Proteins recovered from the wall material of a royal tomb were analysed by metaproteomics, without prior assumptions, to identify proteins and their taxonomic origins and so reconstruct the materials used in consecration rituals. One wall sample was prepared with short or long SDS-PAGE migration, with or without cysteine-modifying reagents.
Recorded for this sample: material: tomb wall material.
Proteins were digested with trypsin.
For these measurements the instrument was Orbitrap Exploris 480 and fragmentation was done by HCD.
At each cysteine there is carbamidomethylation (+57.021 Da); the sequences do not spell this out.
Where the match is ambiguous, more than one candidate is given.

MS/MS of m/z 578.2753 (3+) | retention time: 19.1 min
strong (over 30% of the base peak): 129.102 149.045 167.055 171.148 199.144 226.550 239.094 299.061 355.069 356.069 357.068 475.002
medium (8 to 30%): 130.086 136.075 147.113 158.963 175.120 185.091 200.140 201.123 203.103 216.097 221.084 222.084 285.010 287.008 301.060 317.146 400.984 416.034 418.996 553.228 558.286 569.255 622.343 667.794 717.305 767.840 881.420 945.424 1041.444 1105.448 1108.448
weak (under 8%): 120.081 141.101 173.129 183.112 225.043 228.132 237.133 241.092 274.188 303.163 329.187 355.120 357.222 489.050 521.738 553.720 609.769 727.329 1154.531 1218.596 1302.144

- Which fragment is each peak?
  175.12: y_1 +R | 274.19: y_2 +V | 558.29: y_4 +HM(ox) | 945.42: y_8 | 1105.45: y_9 +C | 553.23: y_9 2+ | 609.77: y_10 2+ +I | 717.31: y_12 2+ +TN | 767.84: y_13 2+ +T | 199.14: b_2 +VV | 357.22: y_3-CH4SO | 622.34: y_5-CH4SO | 881.42: y_8-CH4SO | 1154.53: y_10-CH4SO | 171.15: a_2 | 317.15: int(TTN)

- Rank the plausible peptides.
  VVTTNICGSDQHM(ox)VR
Confidence: 0.98